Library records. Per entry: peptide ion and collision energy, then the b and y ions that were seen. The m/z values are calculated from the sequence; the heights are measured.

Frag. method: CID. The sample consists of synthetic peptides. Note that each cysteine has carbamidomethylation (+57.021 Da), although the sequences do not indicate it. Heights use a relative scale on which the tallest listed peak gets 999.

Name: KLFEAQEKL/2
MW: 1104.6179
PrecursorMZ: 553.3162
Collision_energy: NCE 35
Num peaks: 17
242.186 131 b2
259.652 13 b4^2+
260.197 158 y2
389.255 197 b3
423.721 39 b7^2+
432.727 13 y7^2+
487.769 223 b8^2+
489.269 26 y8^2+
517.298 118 y4
518.297 223 b4
588.335 355 y5
589.334 263 b5
717.378 447 y6
846.436 999 b7
864.446 973 y7
974.531 158 b8
977.530 697 y8

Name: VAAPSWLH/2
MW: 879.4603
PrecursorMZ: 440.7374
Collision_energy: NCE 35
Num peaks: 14
156.077 10 y1
171.113 440 b2
242.150 380 b3
320.166 190 y5^2+
339.203 10 b4
355.685 849 y6^2+
391.203 20 y7^2+
426.235 20 b5
542.272 40 y4
612.314 10 b6
639.325 999 y5
710.362 689 y6
725.398 20 b7
781.399 90 y7

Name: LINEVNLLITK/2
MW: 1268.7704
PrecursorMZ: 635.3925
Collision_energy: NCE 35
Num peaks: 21
227.175 130 b2
248.160 50 y2
341.218 50 b3
361.245 90 y3
465.287 10 y8^2+
470.261 100 b4
474.329 80 y4
522.308 200 y9^2+
569.329 80 b5
578.850 70 y10^2+
587.413 90 y5
683.372 30 b6
701.456 160 y6
796.456 40 b7
800.524 250 y7
909.540 90 b8
929.567 130 y8
1022.624 80 b9
1043.609 999 y9
1123.672 20 b10
1156.694 10 y10

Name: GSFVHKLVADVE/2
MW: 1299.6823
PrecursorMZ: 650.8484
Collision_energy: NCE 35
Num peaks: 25
247.129 80 y2
292.129 20 b3
362.156 20 y3
385.221 40 b7^2+
391.198 30 b4
433.193 60 y4
434.756 40 b8^2+
455.753 40 y8^2+
470.274 140 b9^2+
505.287 120 y9^2+
527.788 380 b10^2+
528.257 260 b5
532.261 50 y5
577.322 999 b11^2+
578.822 70 y10^2+
622.338 110 y11^2+
656.352 20 b6
769.436 90 b7
773.440 100 y7
868.504 300 b8
910.499 220 y8
939.541 150 b9
1009.568 40 y9
1054.568 170 b10
1153.636 30 b11

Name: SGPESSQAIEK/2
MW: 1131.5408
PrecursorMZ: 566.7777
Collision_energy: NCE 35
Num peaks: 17
276.155 80 y2
371.156 70 b4
389.239 40 y3
458.188 30 b5
460.277 50 y4
494.751 999 y9^2+
523.262 60 y10^2+
545.220 30 b6
588.335 40 y5
673.279 20 b7
675.367 140 y6
744.316 30 b8
762.399 200 y7
857.400 110 b9
891.442 30 y8
986.443 50 b10
988.495 20 y9

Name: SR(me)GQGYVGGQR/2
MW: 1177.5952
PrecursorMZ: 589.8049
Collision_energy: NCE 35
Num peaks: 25
175.119 80 y1
258.156 120 b2
303.178 20 y2
315.178 20 b3
332.164 10 b6^2+
360.199 70 y3
368.690 20 y7^2+
381.698 40 b7^2+
417.220 300 y4
438.720 20 b9^2+
443.236 60 b4
461.230 40 y9^2+
500.258 60 b5
502.749 30 b10^2+
516.289 260 y5
546.289 70 y10^2+
663.321 250 b6
679.352 110 y6
736.374 350 y7
762.389 599 b7
819.411 220 b8
864.432 210 y8
876.432 140 b9
921.454 999 y9
1004.491 350 b10

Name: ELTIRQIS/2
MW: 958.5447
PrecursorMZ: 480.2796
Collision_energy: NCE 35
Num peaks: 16
219.134 67 y2
243.134 117 b2
307.187 50 b5^2+
344.182 50 b3
347.193 33 y3
359.216 133 y6^2+
371.216 83 b6^2+
415.758 67 y7^2+
427.758 999 b7^2+
457.266 100 b4
503.294 400 y4
613.367 67 b5
616.378 133 y5
717.425 366 y6
741.425 150 b6
854.509 50 b7

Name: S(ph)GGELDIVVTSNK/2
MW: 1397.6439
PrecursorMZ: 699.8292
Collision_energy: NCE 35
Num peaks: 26
225.027 30 b2
261.156 60 y2
282.049 50 b3
324.190 10 y6^2+
348.188 210 y3
411.091 110 b4
438.245 30 y8^2+
449.235 999 y4
524.175 120 b5
548.304 719 y5
559.309 60 y10^2+
587.819 30 y11^2+
616.330 20 y12^2+
639.202 150 b6
647.372 599 y6
752.286 90 b7
760.456 280 y7
851.355 110 b8
875.483 480 y8
950.423 140 b9
988.567 290 y9
1051.471 100 b10
1117.610 70 y10
1138.503 40 b11
1174.631 10 y11
1252.546 50 b12

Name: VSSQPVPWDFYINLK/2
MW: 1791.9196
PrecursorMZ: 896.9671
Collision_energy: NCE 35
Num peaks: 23
374.240 20 y3
402.198 40 b4
487.324 50 y4
499.251 20 b5
598.320 220 b6
650.387 30 y5
695.372 10 b7
696.372 80 y11^2+
760.401 30 y12^2+
797.456 60 y6
803.917 30 y13^2+
847.433 10 y14^2+
881.452 30 b8
912.483 30 y7
996.479 40 b9
1098.562 20 y8
1143.547 10 b10
1195.615 999 y9
1294.683 30 y10
1306.610 10 b11
1391.736 589 y11
1419.694 20 b12
1646.821 10 b14

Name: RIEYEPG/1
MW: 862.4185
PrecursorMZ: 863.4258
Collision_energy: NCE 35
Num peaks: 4
399.235 130 b3
562.298 90 b4
691.341 999 b5
788.394 40 b6

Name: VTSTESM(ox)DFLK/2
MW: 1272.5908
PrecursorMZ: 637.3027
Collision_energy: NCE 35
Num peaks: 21
201.123 148 b2
260.197 62 y2
389.203 25 b4
407.265 99 y3
443.205 12 y7^2+
493.729 37 y8^2+
518.246 111 b5
522.292 99 y4
537.245 493 y9^2+
587.768 345 y10^2+
605.278 111 b6
669.328 123 y5
752.313 25 b7
756.360 728 y6
867.340 86 b8
885.402 395 y7
986.450 284 y8
1014.408 49 b9
1073.482 999 y9
1127.493 99 b10
1174.530 62 y10

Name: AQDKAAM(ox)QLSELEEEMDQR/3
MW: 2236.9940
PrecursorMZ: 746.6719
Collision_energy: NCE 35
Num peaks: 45
275.126 34 y4^2+
303.178 149 y2
315.130 34 b3
339.647 11 y5^2+
366.671 34 b7^2+
404.169 34 y6^2+
418.204 368 y3
430.700 34 b8^2+
443.225 103 b4
468.690 34 y7^2+
487.242 184 b9^2+
514.262 80 b5
525.232 161 y8^2+
530.758 161 b10^2+
549.245 356 y4
585.299 46 b6
589.753 92 y9^2+
595.280 413 b11^2+
633.269 425 y10^2+
651.822 586 b12^2+
678.288 586 y5
689.811 264 y11^2+
716.343 999 b13^2+
732.334 230 b7
780.864 321 b14^2+
807.330 597 y6
827.358 34 y13^2+
845.385 700 b15^2+
860.393 149 b8
862.877 23 y14^2+
898.396 138 y15^2+
910.906 402 b16^2+
936.373 448 y7
962.443 138 y16^2+
968.419 402 b17^2+
973.477 184 b9
1019.956 126 y17^2+
1032.448 356 b18^2+
1049.457 103 y8
1060.509 92 b10
1083.986 34 y18^2+
1178.499 57 y9
1189.552 80 b11
1265.531 80 y10
1302.636 23 b12